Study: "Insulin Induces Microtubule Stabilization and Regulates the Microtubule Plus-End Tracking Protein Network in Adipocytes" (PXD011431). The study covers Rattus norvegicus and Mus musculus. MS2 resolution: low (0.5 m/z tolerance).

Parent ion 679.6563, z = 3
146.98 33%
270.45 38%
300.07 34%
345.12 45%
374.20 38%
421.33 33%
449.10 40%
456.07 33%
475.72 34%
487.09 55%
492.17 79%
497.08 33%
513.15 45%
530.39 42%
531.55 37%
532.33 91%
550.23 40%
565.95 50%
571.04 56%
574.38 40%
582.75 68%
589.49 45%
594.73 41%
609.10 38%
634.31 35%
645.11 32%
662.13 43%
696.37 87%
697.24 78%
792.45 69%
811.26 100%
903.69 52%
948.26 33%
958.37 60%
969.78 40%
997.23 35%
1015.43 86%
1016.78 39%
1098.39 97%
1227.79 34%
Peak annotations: nothing assigned
First choice: not identified